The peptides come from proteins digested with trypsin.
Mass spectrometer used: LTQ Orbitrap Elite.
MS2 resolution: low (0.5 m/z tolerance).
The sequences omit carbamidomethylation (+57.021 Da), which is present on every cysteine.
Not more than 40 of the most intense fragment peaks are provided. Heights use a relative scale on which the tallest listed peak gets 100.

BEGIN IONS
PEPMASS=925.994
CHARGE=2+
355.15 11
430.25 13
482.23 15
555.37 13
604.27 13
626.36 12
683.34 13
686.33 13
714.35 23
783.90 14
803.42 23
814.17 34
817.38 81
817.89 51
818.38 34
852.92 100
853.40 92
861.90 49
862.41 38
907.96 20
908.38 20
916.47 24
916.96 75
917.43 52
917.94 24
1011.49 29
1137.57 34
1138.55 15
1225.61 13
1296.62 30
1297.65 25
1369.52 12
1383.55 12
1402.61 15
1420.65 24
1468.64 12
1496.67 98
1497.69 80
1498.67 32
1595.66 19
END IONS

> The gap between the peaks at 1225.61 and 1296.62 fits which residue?
With a residue mass of 71.04, alanine (A) matches the gap of 71.01.

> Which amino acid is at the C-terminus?
It is lysine (K).

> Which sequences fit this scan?
RVPETMPAETLASLHAK (confident, 99%)

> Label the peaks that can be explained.
355.15 = y3 | 482.23 = b4 | 555.37 = y5 | 626.36 = y6 | 686.33 = a6 | 714.35 = b6 | 817.38 = b15^2 | 852.92 = b16^2 | 916.96 = precursor-H2O^2 | 1011.49 = b9 | 1137.57 = y11 | 1138.55 = y11 iso1 | 1225.61 = b11 | 1296.62 = b12 | 1297.65 = b12 iso1 | 1369.52 = y13 | 1383.55 = b13 | 1496.67 = b14 | 1497.69 = b14 iso1 | 1498.67 = y14 | 1595.66 = y15